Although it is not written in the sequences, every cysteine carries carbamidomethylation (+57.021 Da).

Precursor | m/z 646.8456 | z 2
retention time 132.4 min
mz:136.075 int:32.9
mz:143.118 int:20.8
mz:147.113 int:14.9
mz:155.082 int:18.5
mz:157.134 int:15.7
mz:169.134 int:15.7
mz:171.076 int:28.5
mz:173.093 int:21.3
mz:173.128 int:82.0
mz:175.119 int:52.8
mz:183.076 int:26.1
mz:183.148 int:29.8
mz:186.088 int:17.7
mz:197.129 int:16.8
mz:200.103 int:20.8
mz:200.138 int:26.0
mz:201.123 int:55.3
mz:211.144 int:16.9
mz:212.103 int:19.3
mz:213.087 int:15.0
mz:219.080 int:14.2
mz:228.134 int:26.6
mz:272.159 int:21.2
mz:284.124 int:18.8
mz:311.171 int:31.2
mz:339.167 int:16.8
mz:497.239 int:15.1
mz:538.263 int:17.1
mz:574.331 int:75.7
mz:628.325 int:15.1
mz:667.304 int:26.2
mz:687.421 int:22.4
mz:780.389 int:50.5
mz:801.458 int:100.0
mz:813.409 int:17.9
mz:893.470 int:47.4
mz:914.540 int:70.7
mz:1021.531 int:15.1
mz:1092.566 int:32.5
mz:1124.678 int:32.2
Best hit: SLAQLLEESFR
Confidence: 0.99
PTMs: none
Chemical formula: C57H93N15O19
Intensity explained: 33%
Bonds covered: 7 of 10
Source protein: Long-chain-fatty-acid--CoA ligase (fadD, Q1LIK6)
Location: 24-34
Organism: Cupriavidus metallidurans
Observed mass: 1291.677 Da
Identified fragments: 173.13 (a2); 201.12 (b2); 175.12 (y1); 780.39 (y6); 893.47 (y7); 1092.57 (y9); 667.30 (y5); 272.16 (b3); 538.26 (y4); 1021.53 (y8)
Likely interfering peptide: EAGVSAIANPLINITLQGR, charge 3, m/z 646.37; its peaks: 574.33 (y5); 628.33 (b7); 801.46 (y7); 813.41 (b9); 914.54 (y8); 1124.68 (y10)

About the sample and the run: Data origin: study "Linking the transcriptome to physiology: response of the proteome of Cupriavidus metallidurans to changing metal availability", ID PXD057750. The sample was taken from Cupriavidus metallidurans CH34. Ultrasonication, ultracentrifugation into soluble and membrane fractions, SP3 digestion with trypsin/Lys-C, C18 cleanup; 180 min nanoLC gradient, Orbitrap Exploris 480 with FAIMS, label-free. Sample conditions: medium: Tris-buffered mineral salt medium with sodium gluconate. The peptides result from digestion with trypsin. Spectra were recorded on Orbitrap Exploris 480 using HCD fragmentation.